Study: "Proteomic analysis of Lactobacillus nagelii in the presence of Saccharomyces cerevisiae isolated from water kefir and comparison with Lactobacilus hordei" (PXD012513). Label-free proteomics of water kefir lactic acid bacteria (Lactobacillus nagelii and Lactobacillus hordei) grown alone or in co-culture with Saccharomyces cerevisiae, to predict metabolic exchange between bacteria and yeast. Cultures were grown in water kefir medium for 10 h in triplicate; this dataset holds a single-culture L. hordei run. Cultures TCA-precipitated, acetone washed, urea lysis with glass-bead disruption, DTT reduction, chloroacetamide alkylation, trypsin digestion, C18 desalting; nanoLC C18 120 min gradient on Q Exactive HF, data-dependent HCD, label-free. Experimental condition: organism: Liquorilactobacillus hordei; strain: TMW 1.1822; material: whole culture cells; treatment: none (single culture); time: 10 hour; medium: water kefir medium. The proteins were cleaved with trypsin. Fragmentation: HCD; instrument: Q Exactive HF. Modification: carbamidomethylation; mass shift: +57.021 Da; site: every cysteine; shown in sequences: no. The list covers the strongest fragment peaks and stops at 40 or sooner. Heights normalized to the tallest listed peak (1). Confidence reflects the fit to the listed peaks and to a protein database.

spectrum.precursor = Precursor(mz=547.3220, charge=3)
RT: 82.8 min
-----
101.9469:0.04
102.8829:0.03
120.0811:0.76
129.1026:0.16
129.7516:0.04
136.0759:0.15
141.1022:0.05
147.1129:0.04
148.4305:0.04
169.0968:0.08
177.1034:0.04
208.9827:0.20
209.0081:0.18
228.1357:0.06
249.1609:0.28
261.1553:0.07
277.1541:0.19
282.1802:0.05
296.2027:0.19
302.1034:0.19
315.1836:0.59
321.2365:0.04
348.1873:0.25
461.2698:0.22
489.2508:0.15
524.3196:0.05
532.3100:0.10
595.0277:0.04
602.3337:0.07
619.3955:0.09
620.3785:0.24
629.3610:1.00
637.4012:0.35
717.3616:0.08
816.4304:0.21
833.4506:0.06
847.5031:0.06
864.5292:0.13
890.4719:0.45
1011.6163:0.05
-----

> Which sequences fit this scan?
QAKPVLLGGFPAISNK (near certain)

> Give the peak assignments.
147.1129 y1; 261.1553 y2; 348.1873 y3; 461.2698 y4; 532.3100 y5; 629.3610 y6; 315.1836 y6++; 833.4506 y8; 890.4719 y9; 524.3196 b5; 637.4012 b6; 864.5292 b9; 129.1026 y1-H2O; 816.4304 y8-NH3; 619.3955 b6-H2O; 620.3785 b6-NH3; 847.5031 b9-NH3; 141.1022 internal-PA-CO; 169.0968 internal-PA; 228.1357 internal-LGG; 282.1802 internal-PAI; 120.0811 immonium F

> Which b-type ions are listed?
b5, b6 and b9.

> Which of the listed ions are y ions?
y1, y2, y3, y4, y5, y6, y8 and y9.

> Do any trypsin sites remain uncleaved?
None present.